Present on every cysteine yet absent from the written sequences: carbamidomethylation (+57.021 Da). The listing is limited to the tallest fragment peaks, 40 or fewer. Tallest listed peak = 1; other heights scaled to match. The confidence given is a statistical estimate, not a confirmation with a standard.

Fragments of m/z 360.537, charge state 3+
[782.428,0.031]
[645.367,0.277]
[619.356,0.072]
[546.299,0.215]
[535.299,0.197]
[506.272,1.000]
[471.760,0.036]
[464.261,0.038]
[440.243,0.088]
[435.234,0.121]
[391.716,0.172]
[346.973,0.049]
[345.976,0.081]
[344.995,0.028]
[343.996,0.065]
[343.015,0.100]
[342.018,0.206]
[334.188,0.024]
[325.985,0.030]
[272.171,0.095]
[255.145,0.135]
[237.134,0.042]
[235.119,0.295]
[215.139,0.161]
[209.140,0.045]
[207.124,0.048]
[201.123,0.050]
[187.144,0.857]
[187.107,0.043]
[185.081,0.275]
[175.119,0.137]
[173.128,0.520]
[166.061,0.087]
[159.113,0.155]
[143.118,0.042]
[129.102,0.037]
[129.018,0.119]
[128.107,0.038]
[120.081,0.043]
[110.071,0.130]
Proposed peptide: SIPHVGTVNR
Reliability: 99%
Formula: C46H78N16O14
Calculated monoisotopic mass: 1078.5883 Da
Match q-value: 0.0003
Residues whose order the peaks leave open: S1-I2, G6-N9
Peak identities: 110.07 is immonium H, 173.13 is a2, 175.12 is y1, 201.12 is b2, 334.19 is int PHV, 391.72 is y7 2+, 435.23 is b4, 440.24 is y8 2+, 546.30 is y5, 645.37 is y6, 782.43 is y7

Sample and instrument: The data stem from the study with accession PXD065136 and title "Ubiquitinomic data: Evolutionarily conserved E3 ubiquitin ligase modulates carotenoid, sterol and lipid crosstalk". Material from Phaffia rhodozyma was analysed. Experimental condition: strain: CBS 6938; material: cells; time: 12 h culture; extract: K-ε-GG ubiquitin remnant peptide enrichment. Digested with trypsin. Instrument = Q Exactive HF-X; fragmentation = HCD.